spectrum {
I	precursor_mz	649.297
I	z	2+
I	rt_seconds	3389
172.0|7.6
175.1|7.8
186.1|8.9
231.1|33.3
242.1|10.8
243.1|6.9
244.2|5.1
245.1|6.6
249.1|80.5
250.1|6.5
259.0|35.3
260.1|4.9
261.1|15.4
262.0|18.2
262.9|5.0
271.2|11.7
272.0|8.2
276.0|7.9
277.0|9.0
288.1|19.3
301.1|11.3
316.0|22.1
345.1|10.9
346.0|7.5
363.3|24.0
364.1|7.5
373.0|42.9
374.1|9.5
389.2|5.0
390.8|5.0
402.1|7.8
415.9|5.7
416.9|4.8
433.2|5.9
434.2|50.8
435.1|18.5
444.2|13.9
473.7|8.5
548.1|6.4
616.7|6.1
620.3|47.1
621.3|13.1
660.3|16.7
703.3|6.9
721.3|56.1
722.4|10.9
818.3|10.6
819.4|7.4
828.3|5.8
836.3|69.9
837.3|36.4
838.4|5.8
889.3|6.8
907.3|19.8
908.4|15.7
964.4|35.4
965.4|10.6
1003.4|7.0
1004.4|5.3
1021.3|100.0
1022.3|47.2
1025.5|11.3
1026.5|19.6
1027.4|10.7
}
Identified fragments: 175.1 (y1 +R), 262.0 (y2 +S), 363.3 (y3 +T), 434.2 (y4 +A), 620.3 (y5 +W), 721.3 (y6 +T), 836.3 (y7 +D), 907.3 (y8 +A), 964.4 (y9 +G), 1021.3 (y10 +G), 277.0 (b2 +EF), 245.1 (y2-NH3), 345.1 (y3-H2O), 703.3 (y6-H2O), 818.3 (y7-H2O), 889.3 (y8-H2O), 473.7 (y9-H2O++), 1003.4 (y10-H2O), 259.0 (b2-H2O), 316.0 (b3-H2O), 373.0 (b4-H2O), 444.2 (b5-H2O), 660.3 (b7-H2O), 249.1 (a2), 364.1 (y3 isotope), 374.1 (b4-H2O isotope), 435.1 (y4 isotope), 621.3 (y5 isotope), 722.4 (y6 isotope), 837.3 (y7 isotope), 965.4 (y9 isotope), 1022.3 (y10 isotope)
Assignment: EFGGADTWATSR
How sure: near certain, 99%
Modified residues: none; Formula: C56H80N16O20; Calculated mass: 1296.5735 Da; Matched intensity: 74%; Bonds covered: 10 of 11; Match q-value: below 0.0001; Neutral mass: 1296.579 Da

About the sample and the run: The origin of the sample is Filifactor alocis. The sample: material: cells; medium: fastidious anaerobe agar; time: 3 days; extract: tryptic digest (PreOmics iST). Digestion protease: trypsin. Fragmentation was carried out by HCD, with Orbitrap Fusion as the instrument. Fragment masses are of low resolution, good to about 0.5 m/z.